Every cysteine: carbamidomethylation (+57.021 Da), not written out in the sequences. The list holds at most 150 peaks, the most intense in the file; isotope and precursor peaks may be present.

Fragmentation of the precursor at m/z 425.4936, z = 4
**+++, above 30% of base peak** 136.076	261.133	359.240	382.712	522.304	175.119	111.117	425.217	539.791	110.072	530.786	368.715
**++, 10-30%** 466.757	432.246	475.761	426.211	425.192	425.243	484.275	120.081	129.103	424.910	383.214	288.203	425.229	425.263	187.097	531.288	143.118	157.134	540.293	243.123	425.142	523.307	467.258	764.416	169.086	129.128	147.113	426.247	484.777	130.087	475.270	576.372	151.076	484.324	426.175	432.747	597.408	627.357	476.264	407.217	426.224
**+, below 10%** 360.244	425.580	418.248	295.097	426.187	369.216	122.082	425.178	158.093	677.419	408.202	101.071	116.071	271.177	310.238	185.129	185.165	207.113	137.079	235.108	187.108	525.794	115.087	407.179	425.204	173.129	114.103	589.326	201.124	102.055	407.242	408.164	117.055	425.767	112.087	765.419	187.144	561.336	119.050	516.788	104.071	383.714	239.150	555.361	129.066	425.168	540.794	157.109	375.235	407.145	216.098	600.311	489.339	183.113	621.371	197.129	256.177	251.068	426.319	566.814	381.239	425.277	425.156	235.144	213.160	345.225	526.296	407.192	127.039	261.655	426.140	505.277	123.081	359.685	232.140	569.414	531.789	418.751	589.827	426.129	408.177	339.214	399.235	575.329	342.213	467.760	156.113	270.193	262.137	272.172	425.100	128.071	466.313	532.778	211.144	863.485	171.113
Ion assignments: 175.119 -> y1; 288.203 -> y2; 359.240 -> y3; 522.304 -> y4; 261.655 -> y4^2; 621.371 -> y5; 256.177 -> b2; 627.357 -> b7; 764.416 -> b8; 382.712 -> b8^2; 863.485 -> b9; 432.246 -> b9^2; 475.761 -> b10^2; 539.791 -> b11^2; 589.326 -> b12^2; 157.109 -> y1-18; 158.093 -> y1-17; 270.193 -> y2-18; 271.177 -> y2-17; 342.213 -> y3-17; 505.277 -> y4-17; 239.150 -> b2-17; 120.081 -> b2-17^2; 466.757 -> b10-18^2; 530.786 -> b11-18^2; 157.134 -> int. AI-28; 173.129 -> int. VT-28; 183.113 -> int. VT-18; 185.129 -> int. AI; 187.108 -> int. VS; 201.124 -> int. VT; 207.113 -> int. YA-28; 216.098 -> int. SQ; 235.108 -> int. YA; 101.071 -> imm Q; 110.072 -> imm H; 112.087 -> imm R-17; 136.076 -> imm Y; 137.079 -> imm Y M+1; 360.244 -> y3 M+1; 383.214 -> b8^2 M+1; 383.714 -> b8^2 M+2; 432.747 -> b9^2 M+1; 467.258 -> b10-18^2 M+1; 467.760 -> b10-18^2 M+2; 476.264 -> b10^2 M+1; 523.307 -> y4 M+1; 531.288 -> b11-18^2 M+1; 531.789 -> b11-18^2 M+2; 540.293 -> b11^2 M+1; 540.794 -> b11^2 M+2; 589.827 -> b12^2 M+1; 765.419 -> b8 M+1
Candidates, best first: {"VRVTGGGHVSQVYAIR": "secure, 99%"}
Modifications: none | Chemical formula: C74H123N25O21 | Calculated monoisotopic mass: 1697.9325 Da | Error: +7.5 ppm | Share of listed intensity explained: 49% | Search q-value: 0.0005 | Measured neutral mass: 1697.945 Da

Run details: Sample conditions: material: painting ground layer (canvas). The enzyme used for digestion was trypsin. MS/MS on Q Exactive HF, fragmentation by HCD.